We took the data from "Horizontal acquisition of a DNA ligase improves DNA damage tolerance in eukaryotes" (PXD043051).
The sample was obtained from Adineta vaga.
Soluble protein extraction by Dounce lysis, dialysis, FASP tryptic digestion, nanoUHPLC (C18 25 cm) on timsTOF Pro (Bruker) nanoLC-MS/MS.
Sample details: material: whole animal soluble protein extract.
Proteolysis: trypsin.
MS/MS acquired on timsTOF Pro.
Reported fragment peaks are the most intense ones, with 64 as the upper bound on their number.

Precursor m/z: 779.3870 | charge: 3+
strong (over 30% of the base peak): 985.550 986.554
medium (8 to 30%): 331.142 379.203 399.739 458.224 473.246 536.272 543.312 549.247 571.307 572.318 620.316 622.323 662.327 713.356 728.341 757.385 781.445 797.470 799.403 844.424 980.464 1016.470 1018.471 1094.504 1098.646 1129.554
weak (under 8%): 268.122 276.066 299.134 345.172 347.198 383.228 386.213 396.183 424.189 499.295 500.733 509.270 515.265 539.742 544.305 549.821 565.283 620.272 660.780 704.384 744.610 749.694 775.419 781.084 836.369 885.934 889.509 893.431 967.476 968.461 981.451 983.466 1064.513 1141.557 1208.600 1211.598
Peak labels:
y3 +PNR: 386.213
y4 +S: 473.246
y5 +F: 620.316
y7 +LC[Carbamidomethyl]: 893.431
y8 +S: 980.464
y9 +N: 1094.504
b4: 515.265
b6 +LE: 757.385
b6++: 379.203
b7 +S: 844.424
b9 +GD: 1016.470
b10 +I: 1129.554
b10++: 565.283
b13-H2O++: 713.356
SPN internal: 299.134
Sequence: HLYTLESGDIINSLC[Carbamidomethyl]FSPNR
Assignment confidence: 99%
Alternative assignments: -
Modified residues: carbamidomethylation on C15; Calculated mass: 2335.1267 Da; Error: +5.3 ppm; Matched intensity: 25%; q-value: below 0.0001; Order not shown by the fragments: H1-T4, L5-E6, G8-D9, L14-C15, P18-R20
Another precursor seems to contribute: LTDQLPLIIVC[Carbamidomethyl]DR/2 at m/z 778.43, with b4 458.224, y4 549.247, b5 571.307, y5 662.327, y6 775.419, b7 781.445, y8 985.550